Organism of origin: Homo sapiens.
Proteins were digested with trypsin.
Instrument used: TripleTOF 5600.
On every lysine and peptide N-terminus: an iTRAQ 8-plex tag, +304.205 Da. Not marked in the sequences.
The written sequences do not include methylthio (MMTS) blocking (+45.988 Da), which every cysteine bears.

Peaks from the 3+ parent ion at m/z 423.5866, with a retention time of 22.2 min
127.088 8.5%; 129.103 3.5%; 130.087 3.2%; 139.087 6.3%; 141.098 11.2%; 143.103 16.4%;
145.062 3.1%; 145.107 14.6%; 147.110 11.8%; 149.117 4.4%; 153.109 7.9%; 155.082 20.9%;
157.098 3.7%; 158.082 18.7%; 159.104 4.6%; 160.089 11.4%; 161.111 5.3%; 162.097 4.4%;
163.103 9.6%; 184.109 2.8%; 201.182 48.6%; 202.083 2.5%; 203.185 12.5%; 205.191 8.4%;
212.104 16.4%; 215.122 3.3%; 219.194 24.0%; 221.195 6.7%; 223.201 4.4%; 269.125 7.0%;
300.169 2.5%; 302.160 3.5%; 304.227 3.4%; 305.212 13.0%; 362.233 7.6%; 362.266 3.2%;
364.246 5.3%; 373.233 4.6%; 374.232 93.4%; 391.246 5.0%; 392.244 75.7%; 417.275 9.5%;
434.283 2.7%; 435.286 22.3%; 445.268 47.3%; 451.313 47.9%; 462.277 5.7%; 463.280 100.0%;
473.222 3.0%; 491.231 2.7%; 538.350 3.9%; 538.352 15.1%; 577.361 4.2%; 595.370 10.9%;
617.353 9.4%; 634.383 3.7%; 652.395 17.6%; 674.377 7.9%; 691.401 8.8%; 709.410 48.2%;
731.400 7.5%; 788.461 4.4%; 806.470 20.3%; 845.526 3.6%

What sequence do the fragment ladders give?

The precursor's neutral mass is 1267.738 Da, given m/z 423.5866 and charge 3+.

Take water plus a proton (19.018) as the start and read the y series from the C-terminus:
y1 451.313: +432.295 = K(+304.21)
y2 538.350: +87.037 = S
y3 595.370: +57.020 = G
y4 652.395: +57.025 = G
y5 709.410: +57.015 = G
y6 806.470: +97.060 = P
Gap from the last y ion to MH+: 462.28 = possibly A + S, or G + T, after taking off the terminal +304.21 (order not shown)

In the b series, reading runs from the N-terminus and begins at a proton (1.007):
b1 392.244: +391.237 = S with the terminal +304.21
b2 463.280: +71.036 = A
b4 617.353: +154.073 = possibly G + P (order not shown)
b5 674.377: +57.024 = G
b6 731.400: +57.023 = G
Last b -> MH+ - H2O (whole peptide): 519.33 = possibly K(+304.21) + S (order not shown)

This spectrum was matched to SAPGGGSK, which has a computed mass of 1267.735 Da.

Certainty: 99%
Marked peaks:
b_2 463.280
b_1 392.244
y_5 709.410
y_1 451.313
b_2-H2O 445.268
a_2 435.286
internal PG 155.082
y_6 806.470
y_4 652.395
internal PGG 212.104
tag ion 305.212
y_3 595.370
b_4 617.353
y_5-H2O 691.401
internal PG-CO 127.088
b_5 674.377
b_6 731.400
internal PGGG 269.125
a_1 364.246
y_6-H2O 788.461
y_3-H2O 577.361
y_2 538.350
y_4-H2O 634.383
y_1-NH3 434.283
internal GGS 202.083